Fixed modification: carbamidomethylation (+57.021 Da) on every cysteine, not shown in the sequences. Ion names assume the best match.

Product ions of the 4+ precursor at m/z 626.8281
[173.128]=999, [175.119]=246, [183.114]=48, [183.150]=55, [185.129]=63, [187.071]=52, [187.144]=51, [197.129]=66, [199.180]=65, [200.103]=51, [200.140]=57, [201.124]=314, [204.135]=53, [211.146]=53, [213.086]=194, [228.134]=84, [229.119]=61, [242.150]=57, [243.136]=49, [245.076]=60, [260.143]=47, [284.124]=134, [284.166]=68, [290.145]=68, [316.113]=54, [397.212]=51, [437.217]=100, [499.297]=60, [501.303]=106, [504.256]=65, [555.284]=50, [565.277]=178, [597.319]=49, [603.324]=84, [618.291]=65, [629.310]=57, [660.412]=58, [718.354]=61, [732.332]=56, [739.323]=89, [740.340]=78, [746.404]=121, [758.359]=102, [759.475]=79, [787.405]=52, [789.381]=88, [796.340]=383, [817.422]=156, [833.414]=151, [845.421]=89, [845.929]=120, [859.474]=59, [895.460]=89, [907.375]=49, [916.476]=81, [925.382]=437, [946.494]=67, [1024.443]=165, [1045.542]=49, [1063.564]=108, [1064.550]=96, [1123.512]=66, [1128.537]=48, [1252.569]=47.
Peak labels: 284.166 -> y2 +HK | 504.256 -> y4 +GY | 603.324 -> y5 +V | 718.354 -> y6 +D | 817.422 -> y7 +V | 916.476 -> y8 +V | 1063.564 -> y9 +F | 201.124 -> b2 +SI | 1045.542 -> b11 | 629.310 -> b13++ +PD | 183.114 -> b2-H2O | 173.128 -> a2 | 228.134 -> int IGG | 284.124 -> int PDA
Best match: SIGGIKDM(+15.99)GGIPDAIFVVDVGYHK - highly likely, 90%
PTMs: oxidation on M8; Monoisotopic mass: 2503.2781 Da; Mass error: +2.1 ppm; Explained intensity: 33%; Bonds covered: 10 of 23; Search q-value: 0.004; Protein match: Small ribosomal subunit protein uS2 (rpsB, Q1LNF8); Measured neutral mass: 2503.283 Da; Order not shown by the fragments: S1-I2, G3-I11, P12-D13, A14-I15, G21-Y22, H23-K24

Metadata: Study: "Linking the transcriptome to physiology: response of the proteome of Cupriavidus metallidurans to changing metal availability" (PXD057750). The specimen is from Cupriavidus metallidurans CH34. Experimental condition: medium: Tris-buffered mineral salt medium with sodium gluconate. The digest was prepared with trypsin. Instrument and fragmentation method: Orbitrap Exploris 480, HCD.